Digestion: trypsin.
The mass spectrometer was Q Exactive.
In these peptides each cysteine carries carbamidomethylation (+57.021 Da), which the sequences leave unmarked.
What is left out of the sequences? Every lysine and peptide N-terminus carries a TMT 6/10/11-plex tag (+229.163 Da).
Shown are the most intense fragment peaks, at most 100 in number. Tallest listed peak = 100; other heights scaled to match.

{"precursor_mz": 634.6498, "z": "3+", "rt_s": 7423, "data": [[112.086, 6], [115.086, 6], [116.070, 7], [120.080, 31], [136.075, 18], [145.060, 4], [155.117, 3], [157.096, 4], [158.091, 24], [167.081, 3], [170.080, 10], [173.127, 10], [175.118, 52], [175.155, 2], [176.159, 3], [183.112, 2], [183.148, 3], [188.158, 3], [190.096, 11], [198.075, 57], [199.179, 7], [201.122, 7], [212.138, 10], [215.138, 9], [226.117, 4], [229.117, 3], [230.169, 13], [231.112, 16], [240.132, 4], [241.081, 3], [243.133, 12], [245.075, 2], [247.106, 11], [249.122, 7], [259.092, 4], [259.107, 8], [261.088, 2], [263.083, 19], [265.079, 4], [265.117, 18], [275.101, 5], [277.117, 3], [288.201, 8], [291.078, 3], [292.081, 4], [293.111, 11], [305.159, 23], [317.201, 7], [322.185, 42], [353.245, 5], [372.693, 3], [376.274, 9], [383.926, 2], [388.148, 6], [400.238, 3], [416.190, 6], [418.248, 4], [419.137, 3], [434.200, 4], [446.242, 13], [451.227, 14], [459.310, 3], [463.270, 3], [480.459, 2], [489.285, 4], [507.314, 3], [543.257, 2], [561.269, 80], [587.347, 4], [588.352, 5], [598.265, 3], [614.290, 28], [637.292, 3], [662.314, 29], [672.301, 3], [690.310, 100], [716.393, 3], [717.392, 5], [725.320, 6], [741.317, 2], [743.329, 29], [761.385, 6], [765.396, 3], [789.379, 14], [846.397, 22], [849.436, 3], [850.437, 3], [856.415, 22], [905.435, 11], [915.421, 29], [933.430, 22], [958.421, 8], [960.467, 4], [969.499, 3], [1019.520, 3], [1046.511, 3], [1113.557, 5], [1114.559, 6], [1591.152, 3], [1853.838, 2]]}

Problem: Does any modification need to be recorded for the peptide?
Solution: Nope.

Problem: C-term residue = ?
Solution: The residue is arginine (R).

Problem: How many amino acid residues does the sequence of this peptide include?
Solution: The peptide is 14 residues long.

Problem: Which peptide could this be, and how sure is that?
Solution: SEDEVGSLIEYEFR
P(correct): 99%

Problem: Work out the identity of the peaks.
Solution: y1 = 175.118, y2 = 322.185, y3 = 451.227, y3++ = 226.117, y4 = 614.290, y5 = 743.329, y6 = 856.415, y7 = 969.499, y9 = 1113.557, b1 = 317.201, b2 = 446.242, b3 = 561.269, b4 = 690.310, b5 = 789.379, b6 = 846.397, b7 = 933.430, b8 = 1046.511, y1-NH3 = 158.091, y2-NH3 = 305.159, y3-NH3 = 434.200, y5-H2O = 725.320, b3-H2O = 543.257, b4-H2O = 672.301, b7-H2O = 915.421, a2 = 418.248, a4 = 662.314, a5 = 761.385, a7 = 905.435, internal GS = 145.060, internal VG = 157.096, internal SL-CO = 173.127, internal SL-H2O = 183.112, internal SL = 201.122, internal IE-CO = 215.138, internal EV = 229.117, internal IE = 243.133, internal ED = 245.075, internal EF-CO = 249.122, internal EF-H2O = 259.107, internal EY-CO = 265.117, internal EY-H2O = 275.101, internal EF = 277.117, internal EY = 293.111, imm(R-NH3) = 112.086, imm(F) = 120.080, imm(Y) = 136.075, tag ion = 230.169, y9 M+1 = 1114.559

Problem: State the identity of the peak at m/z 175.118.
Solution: You are looking at y1 at m/z 175.118, which corresponds to the last residue (R), charge 1+.

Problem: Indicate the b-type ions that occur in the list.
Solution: b1, b2, b3, b4, b5, b6, b7 and b8.

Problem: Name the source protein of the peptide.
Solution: Integrin alpha-6 (ITGA6, P23229), residues 861 to 874.

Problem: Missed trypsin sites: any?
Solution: No site was missed.